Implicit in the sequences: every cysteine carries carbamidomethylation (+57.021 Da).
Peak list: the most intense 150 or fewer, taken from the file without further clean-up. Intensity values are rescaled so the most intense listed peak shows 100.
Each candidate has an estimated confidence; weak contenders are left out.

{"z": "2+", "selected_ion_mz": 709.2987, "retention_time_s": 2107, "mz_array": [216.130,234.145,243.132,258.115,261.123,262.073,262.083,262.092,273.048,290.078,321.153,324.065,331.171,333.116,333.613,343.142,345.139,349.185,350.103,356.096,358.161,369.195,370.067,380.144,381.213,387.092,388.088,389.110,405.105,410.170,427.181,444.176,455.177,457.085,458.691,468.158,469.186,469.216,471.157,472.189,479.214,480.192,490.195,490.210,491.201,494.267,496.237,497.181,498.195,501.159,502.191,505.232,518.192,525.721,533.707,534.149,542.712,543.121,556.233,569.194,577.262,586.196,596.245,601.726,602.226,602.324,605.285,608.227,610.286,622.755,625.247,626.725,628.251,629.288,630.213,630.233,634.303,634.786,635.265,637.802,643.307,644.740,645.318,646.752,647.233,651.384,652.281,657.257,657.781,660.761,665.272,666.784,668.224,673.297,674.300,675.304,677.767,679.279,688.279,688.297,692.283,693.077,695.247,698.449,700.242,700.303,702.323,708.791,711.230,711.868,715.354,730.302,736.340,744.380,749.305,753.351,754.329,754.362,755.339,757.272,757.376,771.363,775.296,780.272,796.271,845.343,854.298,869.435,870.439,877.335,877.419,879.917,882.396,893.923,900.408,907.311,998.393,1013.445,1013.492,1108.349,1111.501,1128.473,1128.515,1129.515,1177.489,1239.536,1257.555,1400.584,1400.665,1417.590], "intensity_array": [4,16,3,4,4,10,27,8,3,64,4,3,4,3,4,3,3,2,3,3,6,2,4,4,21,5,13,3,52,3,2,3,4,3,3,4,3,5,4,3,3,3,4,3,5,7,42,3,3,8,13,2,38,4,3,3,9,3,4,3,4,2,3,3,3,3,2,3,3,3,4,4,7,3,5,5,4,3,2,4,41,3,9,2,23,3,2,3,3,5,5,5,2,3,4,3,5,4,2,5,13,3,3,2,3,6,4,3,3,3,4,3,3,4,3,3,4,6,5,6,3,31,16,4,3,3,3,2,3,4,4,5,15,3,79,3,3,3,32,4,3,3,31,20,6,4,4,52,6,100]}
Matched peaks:
234.15 → y2 +SK
381.21 → y3 +F
496.24 → y4 +D
643.31 → y5 +F
771.36 → y6 +Q
900.41 → y7 +E
1013.49 → y8 +L
1128.52 → y9 +D
1257.56 → y10 +E
629.29 → y10++
290.08 → b2 +CE
405.11 → b3 +D
518.19 → b4 +L
647.23 → b5 +E
775.30 → b6 +Q
216.13 → y2-H2O
479.21 → y4-NH3
753.35 → y6-H2O
754.33 → y6-NH3
882.40 → y7-H2O
1111.50 → y9-NH3
1239.54 → y10-H2O
387.09 → b3-H2O
757.27 → b6-H2O
262.08 → a2
490.20 → a4
700.30 → p-H2O++
1417.59 → p
243.13 → internal LE
358.16 → internal EDL
410.17 → internal FDF
1129.52 → y9 isotope
Matches:
* CEDLEQFDFSK, almost certain, 99%
Mods: only the fixed ones
Formula: C61H88N14O23S
Mass error: -2.7 ppm
Source protein: Aspartate-semialdehyde dehydrogenase (B7Z12_08955, A0A258D7R4)
Protein positions: 54-64

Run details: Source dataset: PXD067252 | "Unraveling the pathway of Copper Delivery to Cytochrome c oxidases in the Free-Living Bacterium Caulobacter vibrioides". The material is from Caulobacter vibrioides NA1000. Sample conditions: strain: NA1000; material: whole cells. Digestion of the proteins employed trypsin. The instrument in this experiment was timsTOF Pro.